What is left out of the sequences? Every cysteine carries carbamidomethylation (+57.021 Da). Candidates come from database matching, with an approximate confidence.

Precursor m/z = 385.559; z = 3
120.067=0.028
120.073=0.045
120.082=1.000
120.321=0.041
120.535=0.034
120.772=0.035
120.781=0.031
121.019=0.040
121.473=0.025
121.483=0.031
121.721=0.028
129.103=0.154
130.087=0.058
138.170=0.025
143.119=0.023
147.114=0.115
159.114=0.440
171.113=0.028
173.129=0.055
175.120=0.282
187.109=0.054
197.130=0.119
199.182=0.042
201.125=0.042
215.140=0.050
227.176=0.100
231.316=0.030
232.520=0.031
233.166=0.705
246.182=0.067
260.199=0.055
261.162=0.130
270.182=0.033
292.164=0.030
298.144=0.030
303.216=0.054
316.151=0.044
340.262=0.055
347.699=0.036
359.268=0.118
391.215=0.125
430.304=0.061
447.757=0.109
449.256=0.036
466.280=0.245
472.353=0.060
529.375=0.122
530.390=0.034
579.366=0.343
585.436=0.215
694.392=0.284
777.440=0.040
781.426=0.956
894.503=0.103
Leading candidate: IFLSDIYKR, probability 0.99
Elemental formula: C55H87N13O14; Calculated mass: 1153.6495 Da; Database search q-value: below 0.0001
Annotation: 175.120 (y1); 303.216 (y2); 466.280 (y3); 579.366 (y4); 694.392 (y5); 347.699 (y5^2); 781.426 (y6); 391.215 (y6^2); 894.503 (y7); 447.757 (y7^2); 261.162 (b2); 449.256 (y3-NH3); 233.166 (a2); 173.129 (LS-CO internal); 201.125 (LS internal); 298.144 (LSD-H2O internal); 316.151 (LSD internal); 120.082 (immonium F)

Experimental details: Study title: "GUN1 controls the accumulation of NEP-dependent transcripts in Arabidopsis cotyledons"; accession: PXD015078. The analysed material came from Arabidopsis thaliana. Recorded for this sample: strain: Col-0; genotype: wild type; material: seedlings (cotyledons); treatment: lincomycin; time: 6 days after sowing; extract: soluble protein fraction. The proteins underwent trypsin digestion. The instrument was Q Exactive.